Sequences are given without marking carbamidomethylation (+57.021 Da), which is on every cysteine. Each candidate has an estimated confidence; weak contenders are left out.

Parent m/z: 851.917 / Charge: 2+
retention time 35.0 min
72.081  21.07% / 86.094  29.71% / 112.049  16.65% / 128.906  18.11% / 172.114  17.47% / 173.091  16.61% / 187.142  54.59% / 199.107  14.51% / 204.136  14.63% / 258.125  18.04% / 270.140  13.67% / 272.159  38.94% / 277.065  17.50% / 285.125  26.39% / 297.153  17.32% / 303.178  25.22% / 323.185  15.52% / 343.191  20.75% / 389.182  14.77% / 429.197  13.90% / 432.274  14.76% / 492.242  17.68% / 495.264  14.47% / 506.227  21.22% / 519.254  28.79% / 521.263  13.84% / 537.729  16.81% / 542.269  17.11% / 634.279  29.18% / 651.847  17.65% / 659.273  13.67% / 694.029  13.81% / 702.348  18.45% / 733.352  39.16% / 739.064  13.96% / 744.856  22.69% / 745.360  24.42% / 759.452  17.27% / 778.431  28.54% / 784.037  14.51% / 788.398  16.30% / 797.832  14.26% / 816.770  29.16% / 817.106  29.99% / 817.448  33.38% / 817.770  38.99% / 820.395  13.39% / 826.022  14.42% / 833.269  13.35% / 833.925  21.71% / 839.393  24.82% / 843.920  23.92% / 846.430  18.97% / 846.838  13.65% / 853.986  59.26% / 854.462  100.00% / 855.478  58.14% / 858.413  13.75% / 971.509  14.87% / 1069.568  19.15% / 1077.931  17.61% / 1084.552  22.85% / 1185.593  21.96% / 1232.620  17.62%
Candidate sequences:
1. TIGAEFTHIVDSEQR - 99%
PTMs: none
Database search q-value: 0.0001
Interpreted peaks:
| m/z | ion |
|---|---|
| 72.081 | imm. V |
| 86.094 | imm. L/I |
| 187.142 | a2 |
| 272.159 | b3 |
| 303.178 | y2 |
| 343.191 | b4 |
| 492.242 | y8++ |
| 519.254 | y4 |
| 634.279 | y5 |
| 702.348 | b7-H2O |
| 733.352 | y6 |
| 744.856 | y13++ |
| 745.360 | y13++ M+1 |
| 839.393 | b8-H2O |
| 846.430 | y7 |
| 1069.568 | b10 |
| 1084.552 | y9 |

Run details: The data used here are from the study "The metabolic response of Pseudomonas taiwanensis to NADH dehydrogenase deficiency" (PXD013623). Source organism: Pseudomonas taiwanensis. Enzyme used for proteolysis: trypsin. These spectra were measured on 6550 iFunnel Q-TOF LC/MS.